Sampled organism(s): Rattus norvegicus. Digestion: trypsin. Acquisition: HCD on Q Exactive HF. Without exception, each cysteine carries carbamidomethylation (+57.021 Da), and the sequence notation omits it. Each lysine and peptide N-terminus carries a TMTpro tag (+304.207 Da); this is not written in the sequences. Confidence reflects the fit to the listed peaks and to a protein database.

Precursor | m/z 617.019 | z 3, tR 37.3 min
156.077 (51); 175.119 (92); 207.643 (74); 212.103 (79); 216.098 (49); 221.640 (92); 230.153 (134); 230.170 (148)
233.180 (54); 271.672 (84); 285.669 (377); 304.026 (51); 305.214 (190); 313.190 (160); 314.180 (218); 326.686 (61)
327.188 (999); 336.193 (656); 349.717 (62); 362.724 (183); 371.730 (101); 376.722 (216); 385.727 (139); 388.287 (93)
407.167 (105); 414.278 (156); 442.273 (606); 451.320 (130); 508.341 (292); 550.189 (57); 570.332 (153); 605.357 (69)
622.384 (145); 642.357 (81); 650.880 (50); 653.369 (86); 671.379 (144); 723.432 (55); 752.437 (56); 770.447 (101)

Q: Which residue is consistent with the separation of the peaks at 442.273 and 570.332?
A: gap=128.059; residue=glutamine (Q); residue mass=128.059

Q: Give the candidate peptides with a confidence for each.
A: HQTVLENTNGK - very high, 99%

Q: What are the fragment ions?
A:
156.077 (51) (unassigned); 175.119 (92) (unassigned); 207.643 (74) (unassigned); 212.103 (79) (unassigned); 216.098 (49) (int NT); 221.640 (92) (b1^2+); 230.153 (134) (unassigned); 230.170 (148) (unassigned)
233.180 (54) (unassigned); 271.672 (84) (unassigned); 285.669 (377) (b2^2+); 304.026 (51) (unassigned); 305.214 (190) (whole tag); 313.190 (160) (unassigned); 314.180 (218) (unassigned); 326.686 (61) (unassigned)
327.188 (999) (b3-H2O^2+); 336.193 (656) (b3^2+); 349.717 (62) (unassigned); 362.724 (183) (unassigned); 371.730 (101) (unassigned); 376.722 (216) (b4-H2O^2+); 385.727 (139) (b4^2+); 388.287 (93) (unassigned)
407.167 (105) (unassigned); 414.278 (156) (a1); 442.273 (606) (b1); 451.320 (130) (y1); 508.341 (292) (y2); 550.189 (57) (unassigned); 570.332 (153) (b2); 605.357 (69) (y3-NH3)
622.384 (145) (y3); 642.357 (81) (unassigned); 650.880 (50) (unassigned); 653.369 (86) (b3-H2O); 671.379 (144) (b3); 723.432 (55) (y4); 752.437 (56) (b4-H2O); 770.447 (101) (b4)